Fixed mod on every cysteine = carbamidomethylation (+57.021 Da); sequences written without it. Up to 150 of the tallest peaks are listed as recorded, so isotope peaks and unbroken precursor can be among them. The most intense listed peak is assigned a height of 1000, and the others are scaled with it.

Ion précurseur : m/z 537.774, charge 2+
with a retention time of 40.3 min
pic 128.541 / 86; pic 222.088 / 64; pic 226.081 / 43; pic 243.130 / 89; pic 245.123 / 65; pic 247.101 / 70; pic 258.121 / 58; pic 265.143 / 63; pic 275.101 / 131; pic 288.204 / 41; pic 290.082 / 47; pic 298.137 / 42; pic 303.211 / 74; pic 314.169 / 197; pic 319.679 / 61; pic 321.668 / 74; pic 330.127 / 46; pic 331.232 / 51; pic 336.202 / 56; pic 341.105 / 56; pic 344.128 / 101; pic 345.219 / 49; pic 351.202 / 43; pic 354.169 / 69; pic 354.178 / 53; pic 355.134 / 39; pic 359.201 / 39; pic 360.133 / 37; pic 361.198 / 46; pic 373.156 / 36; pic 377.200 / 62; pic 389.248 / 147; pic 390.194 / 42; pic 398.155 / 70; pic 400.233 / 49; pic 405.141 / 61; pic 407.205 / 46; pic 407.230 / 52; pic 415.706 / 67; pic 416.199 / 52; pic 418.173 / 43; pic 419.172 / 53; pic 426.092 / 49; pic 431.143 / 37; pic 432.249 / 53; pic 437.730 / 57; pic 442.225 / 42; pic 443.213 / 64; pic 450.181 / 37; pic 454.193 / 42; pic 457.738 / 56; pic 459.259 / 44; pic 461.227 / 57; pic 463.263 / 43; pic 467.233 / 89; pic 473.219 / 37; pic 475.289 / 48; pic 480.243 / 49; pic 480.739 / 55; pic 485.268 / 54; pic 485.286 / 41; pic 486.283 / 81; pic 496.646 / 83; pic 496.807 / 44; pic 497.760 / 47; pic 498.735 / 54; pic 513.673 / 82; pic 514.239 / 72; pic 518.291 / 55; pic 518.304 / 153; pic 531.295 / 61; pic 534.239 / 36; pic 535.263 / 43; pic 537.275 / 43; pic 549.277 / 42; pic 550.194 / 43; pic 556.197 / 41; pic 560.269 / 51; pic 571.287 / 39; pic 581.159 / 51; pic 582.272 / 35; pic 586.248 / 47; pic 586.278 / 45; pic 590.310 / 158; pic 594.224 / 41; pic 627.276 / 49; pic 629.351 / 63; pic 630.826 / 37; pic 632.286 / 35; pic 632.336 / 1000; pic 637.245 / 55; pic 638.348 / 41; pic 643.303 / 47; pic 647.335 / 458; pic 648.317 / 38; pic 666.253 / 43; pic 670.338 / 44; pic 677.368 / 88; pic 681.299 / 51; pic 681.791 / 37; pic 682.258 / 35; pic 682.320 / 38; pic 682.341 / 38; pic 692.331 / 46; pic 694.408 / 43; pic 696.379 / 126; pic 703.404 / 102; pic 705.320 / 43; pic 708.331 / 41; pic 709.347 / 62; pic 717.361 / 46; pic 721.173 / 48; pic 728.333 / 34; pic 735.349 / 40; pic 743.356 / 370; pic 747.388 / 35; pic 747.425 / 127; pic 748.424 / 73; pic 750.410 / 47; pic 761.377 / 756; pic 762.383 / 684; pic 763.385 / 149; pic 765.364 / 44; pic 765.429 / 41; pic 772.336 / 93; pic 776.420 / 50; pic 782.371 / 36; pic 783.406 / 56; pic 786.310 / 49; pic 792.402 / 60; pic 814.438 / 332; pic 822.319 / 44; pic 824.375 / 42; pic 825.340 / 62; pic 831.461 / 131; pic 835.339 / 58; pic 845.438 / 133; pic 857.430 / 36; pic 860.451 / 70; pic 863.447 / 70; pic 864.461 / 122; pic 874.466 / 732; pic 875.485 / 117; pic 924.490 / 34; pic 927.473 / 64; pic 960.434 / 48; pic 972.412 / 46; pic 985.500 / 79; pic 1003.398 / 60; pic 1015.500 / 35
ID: AEIENETLR
Confidence: 0.98
Other candidates: none
Calculated mass: 1073.5353 Da
Bond coverage: 6 of 8
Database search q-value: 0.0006
Protein's organism: Schizosaccharomyces pombe
Observed mass: 1073.533 Da
Order not shown by the fragments: A1-E2, L8-R9
Fragment matches:
mz,ion
288.204,y2+
314.169,b3+
389.248,y3+
437.730,y7++
443.213,b4+
518.291,y4+
632.336,y5+
743.356,y6-H2O+
761.377,y6+
762.383,y6+ isotope
763.385,y6+ 2nd isotope
857.430,y7-NH3+
874.466,y7+
985.500,y8-H2O+

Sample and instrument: The sample comes from Schizosaccharomyces pombe 927. Sample details: material: mitochondria; extract: anti-cMyc immunoprecipitate. Digestion of the proteins employed trypsin. What were the spectra measured on? timsTOF Pro.